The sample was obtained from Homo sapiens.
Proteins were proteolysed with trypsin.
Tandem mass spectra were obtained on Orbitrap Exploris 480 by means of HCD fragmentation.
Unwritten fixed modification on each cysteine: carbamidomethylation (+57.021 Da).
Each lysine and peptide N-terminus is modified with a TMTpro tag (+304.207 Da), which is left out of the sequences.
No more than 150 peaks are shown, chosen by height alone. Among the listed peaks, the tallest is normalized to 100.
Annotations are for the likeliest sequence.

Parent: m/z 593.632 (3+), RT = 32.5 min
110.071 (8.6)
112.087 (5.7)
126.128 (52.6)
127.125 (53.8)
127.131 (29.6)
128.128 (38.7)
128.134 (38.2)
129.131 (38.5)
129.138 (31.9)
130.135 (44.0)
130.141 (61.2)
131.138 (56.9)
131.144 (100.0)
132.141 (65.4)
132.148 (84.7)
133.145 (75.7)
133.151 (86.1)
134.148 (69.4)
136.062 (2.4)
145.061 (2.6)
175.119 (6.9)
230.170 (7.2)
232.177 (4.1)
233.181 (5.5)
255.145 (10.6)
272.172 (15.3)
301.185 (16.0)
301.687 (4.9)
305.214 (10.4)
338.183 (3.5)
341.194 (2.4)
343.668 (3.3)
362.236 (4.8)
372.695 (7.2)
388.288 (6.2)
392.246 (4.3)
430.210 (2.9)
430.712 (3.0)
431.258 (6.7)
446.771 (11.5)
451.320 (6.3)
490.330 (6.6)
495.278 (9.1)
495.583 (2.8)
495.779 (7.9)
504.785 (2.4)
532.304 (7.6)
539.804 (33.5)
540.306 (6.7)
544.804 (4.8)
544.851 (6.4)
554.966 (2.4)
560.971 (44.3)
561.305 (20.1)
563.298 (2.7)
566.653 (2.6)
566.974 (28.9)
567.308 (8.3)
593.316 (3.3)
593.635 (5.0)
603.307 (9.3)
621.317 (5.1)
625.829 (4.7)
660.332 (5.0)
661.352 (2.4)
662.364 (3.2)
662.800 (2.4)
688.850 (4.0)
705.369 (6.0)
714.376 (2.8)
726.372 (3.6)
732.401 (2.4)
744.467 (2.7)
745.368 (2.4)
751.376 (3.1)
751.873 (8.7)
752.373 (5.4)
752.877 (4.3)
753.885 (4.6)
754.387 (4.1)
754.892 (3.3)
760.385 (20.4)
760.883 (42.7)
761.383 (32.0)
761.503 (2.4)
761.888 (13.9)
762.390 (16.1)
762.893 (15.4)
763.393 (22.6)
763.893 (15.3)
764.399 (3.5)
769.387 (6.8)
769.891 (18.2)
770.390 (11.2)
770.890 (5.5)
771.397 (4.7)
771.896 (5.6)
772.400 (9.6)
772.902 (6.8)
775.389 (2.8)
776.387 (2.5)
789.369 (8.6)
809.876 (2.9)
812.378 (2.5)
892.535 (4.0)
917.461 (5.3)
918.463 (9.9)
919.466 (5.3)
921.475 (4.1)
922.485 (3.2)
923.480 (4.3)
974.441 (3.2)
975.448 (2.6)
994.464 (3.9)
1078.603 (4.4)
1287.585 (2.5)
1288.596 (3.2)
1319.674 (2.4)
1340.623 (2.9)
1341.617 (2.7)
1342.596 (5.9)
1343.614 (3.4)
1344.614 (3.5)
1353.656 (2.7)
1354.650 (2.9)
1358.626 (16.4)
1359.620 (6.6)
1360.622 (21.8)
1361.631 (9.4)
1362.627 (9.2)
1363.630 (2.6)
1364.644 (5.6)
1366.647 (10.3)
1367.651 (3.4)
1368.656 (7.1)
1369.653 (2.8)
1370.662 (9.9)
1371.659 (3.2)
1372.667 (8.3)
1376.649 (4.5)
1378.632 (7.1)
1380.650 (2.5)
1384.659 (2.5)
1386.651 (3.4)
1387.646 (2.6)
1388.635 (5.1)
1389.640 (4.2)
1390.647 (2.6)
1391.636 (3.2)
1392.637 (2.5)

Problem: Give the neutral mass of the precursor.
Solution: Using (m/z − 1.00728) × 3, the mass is 1777.874 Da.

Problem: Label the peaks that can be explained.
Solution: 112.087 is imm. R-17; 126.128 is reporter; 127.125 is reporter; 127.131 is reporter; 128.128 is reporter; 128.134 is reporter; 129.131 is reporter; 129.138 is reporter; 130.135 is reporter; 130.141 is reporter; 131.138 is reporter; 131.144 is reporter; 132.141 is reporter; 132.148 is reporter; 133.145 is reporter; 133.151 is reporter; 134.148 is reporter; 175.119 is y1; 255.145 is y2-17; 272.172 is y2; 305.214 is intact tag; 362.236 is b1; 431.258 is b2-98; 446.771 is y5(2+); 539.804 is y7(2+); 540.306 is y7(2+) iso1; 560.971 is precursor-98(3+); 561.305 is precursor-98(3+) iso1; 603.307 is b4-98; 625.829 is y9(2+); 660.332 is b5-98; 705.369 is b9-98(2+); 744.467 is y4-17; 761.503 is y4; 789.369 is b6-98; 892.535 is y5; 1078.603 is y7; 1319.674 is y10-98

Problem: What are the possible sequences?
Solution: GS[Phospho]GDGEMGKPR 99%